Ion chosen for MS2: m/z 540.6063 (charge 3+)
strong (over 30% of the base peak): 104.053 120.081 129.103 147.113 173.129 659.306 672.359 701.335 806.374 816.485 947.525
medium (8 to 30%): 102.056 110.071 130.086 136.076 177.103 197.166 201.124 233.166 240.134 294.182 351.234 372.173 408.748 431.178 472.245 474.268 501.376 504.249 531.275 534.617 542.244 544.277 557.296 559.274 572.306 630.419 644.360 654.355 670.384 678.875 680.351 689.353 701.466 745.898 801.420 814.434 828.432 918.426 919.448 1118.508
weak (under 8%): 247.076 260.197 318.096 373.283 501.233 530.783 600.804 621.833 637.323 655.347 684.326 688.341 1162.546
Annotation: {"147.113": "y_1 +K", "294.182": "y_2 +F", "544.277": "y_4 +SY", "659.306": "y_5 +D", "806.374": "y_6 +F", "1162.546": "y_9 +NEI", "201.124": "b_2 +SL", "572.306": "b_5 +EKN", "814.434": "b_7 +EI", "129.103": "y_1-H2O", "130.086": "y_1-NH3", "684.326": "b_6-NH3", "472.245": "b_8-H2O 2+", "173.129": "a_2", "501.233": "int(EKNE)", "504.249": "int(NEIF)", "102.056": "immonium E", "120.081": "immonium F", "136.076": "immonium Y"}
Rank 1: SLEKNEIFDSYFK (almost certain)
Modified residues: none
Formula: C75H110N16O24
Monoisotopic mass: 1618.7879 Da
Matched intensity: 45%
Bonds covered: 8 of 12
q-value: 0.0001
Protein's organism: Methanococcus maripaludis
Measured neutral mass: 1618.797 Da
Order taken from the database: S1-L2, E3-K4, E6-I7, S10-Y11
Likely interfering peptide: KIDDSIMDAEKLLK [z=3] - y_2 260.197, y_3 373.283, y_4 501.376, b_5 559.274, y_5 630.419, b_6 672.359, y_7 816.485, b_8 918.426, y_8 947.525, b_10 1118.508

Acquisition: The study's record names Nitratidesulfovibrio vulgaris str. Hildenborough and Methanococcus maripaludis S2. Experimental condition: treatment: monoculture; material: whole cells; medium: CCMA medium, anaerobic, 37 °C; time: stationary phase. Peptides were generated by digestion with trypsin. Spectra were recorded on Orbitrap Exploris 480 using HCD fragmentation.